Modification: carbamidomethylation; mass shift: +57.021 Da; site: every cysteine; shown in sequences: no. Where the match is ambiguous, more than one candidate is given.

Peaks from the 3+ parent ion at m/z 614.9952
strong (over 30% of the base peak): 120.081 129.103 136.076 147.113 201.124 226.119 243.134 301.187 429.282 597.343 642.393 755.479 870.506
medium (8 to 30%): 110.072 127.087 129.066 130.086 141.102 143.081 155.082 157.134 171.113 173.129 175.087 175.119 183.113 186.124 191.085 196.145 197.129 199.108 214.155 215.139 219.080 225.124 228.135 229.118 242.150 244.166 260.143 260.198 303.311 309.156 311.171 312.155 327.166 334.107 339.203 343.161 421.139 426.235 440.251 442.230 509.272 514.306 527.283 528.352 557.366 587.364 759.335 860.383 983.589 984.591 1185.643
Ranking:
1. TPQISMSDIDLNVKGPK: 99%
Modifications: none | Chemical formula: C79H135N21O27S | Mass error: +4.4 ppm | Share of listed intensity explained: 47% | Observed mass: 1841.964 Da
Peak labels:
ion	m/z
y1-H2O	129.10
y1-NH3	130.09
y1	147.11
a2	171.11
b2	199.11
y2	244.17
y3	301.19
b3-H2O	309.16
b3	327.17
internal MSD	334.11
internal PQI	339.20
internal DLN	343.16
internal SMSD	421.14
internal PQIS	426.24
y4	429.28
b4	440.25
internal DLNV	442.23
b5-H2O	509.27
b5	527.28
y5	528.35
y6	642.39
y7	755.48
b8	860.38
y8	870.51
y9	983.59
y11	1185.64

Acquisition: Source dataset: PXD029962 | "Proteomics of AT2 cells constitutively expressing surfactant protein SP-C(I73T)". The sample is from Mus musculus. Digestion enzyme: trypsin. MS2 spectra: HCD, acquired on Q Exactive HF.